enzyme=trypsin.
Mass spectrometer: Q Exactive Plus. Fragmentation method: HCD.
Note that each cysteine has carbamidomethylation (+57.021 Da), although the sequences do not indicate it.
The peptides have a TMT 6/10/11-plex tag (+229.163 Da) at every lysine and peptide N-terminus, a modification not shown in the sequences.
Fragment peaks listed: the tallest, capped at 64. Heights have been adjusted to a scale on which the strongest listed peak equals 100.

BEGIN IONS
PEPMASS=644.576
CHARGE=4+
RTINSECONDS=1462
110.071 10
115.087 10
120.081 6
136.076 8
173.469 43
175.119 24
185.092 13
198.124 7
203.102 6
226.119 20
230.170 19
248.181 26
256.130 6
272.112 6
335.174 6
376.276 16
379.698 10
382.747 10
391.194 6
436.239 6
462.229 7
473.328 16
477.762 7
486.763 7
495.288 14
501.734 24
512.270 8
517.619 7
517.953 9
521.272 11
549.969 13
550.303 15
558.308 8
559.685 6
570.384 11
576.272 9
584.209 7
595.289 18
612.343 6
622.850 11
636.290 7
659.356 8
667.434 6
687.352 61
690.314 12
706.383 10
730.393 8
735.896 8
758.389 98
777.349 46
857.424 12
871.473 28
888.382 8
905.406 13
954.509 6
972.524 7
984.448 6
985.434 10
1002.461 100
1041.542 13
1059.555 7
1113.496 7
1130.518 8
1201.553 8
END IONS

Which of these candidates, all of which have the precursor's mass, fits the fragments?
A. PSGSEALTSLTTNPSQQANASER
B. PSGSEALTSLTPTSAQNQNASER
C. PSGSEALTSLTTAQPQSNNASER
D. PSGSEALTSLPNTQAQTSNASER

C

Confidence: almost certain
Identified fragments:
175.12 → y1
185.09 → internal-TT-H2O
198.12 → internal-QP-CO
203.10 → internal-TT
226.12 → internal-QP
230.17 → intact tag
391.19 → y3
462.23 → y4
501.73 → y9 2+
558.31 → b4
576.27 → y5
659.36 → a5
687.35 → b5
690.31 → y6
730.39 → a6
758.39 → b6
777.35 → y7
871.47 → b7
888.38 → y8-NH3
905.41 → y8
954.51 → b8-H2O
972.52 → b8
984.45 → y9-H2O
985.43 → y9-NH3
1002.46 → y9
1041.54 → b9-H2O
1059.56 → b9
1113.50 → y10-NH3
1130.52 → y10
1201.55 → y11